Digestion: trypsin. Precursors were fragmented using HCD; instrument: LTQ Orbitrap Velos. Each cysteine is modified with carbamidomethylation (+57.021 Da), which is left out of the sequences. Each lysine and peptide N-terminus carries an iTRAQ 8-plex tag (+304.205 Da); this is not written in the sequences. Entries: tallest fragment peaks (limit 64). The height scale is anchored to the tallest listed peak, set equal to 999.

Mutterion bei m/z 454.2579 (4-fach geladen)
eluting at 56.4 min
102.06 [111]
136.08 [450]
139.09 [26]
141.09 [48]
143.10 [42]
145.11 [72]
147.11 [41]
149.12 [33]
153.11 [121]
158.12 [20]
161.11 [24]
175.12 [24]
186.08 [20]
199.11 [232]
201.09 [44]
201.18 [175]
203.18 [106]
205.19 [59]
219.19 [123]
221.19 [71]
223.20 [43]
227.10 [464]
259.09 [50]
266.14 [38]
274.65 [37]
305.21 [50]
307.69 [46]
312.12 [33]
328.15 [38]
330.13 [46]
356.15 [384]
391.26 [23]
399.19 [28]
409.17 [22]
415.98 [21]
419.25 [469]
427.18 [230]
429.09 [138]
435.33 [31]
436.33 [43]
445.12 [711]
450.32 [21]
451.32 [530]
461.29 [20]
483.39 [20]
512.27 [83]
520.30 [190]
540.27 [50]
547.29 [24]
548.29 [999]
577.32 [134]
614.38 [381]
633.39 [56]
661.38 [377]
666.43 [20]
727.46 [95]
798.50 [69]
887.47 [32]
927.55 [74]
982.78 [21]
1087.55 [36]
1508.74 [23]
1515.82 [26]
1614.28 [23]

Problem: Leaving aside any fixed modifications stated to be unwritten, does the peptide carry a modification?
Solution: None to report.

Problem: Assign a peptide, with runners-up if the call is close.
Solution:
* NEIPEEALYK (prob. 0.99)

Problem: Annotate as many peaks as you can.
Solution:
| m/z | ion |
|---|---|
| 548.29 | b2+ |
| 451.32 | y1+ |
| 419.25 | b1+ |
| 227.10 | internal PE |
| 136.08 | immonium Y |
| 356.15 | internal PEE |
| 614.38 | y2+ |
| 661.38 | b3+ |
| 199.11 | internal PE-CO |
| 427.18 | internal PEEA |
| 520.30 | a2+ |
| 577.32 | y7++ |
| 102.06 | immonium E |
| 727.46 | y3+ |
| 927.55 | y5+ |
| 798.50 | y4+ |
| 633.39 | a3+ |
| 540.27 | internal PEEAL |
| 259.09 | internal EE |
| 305.21 | cleaved tag |
| 330.13 | internal EEA |
| 307.69 | y2++ |
| 201.09 | internal EA |
| 1087.55 | b7+ |
| 312.12 | internal EEA-H2O |
| 887.47 | b5+ |
| 391.26 | a1+ |

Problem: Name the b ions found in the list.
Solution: b1, b2, b3, b5 and b7.

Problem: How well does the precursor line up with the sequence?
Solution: A theoretical m/z of 454.2593 puts the error at -3.2 ppm.

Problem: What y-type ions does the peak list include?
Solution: y1, y2, y3, y4, y5 and y7.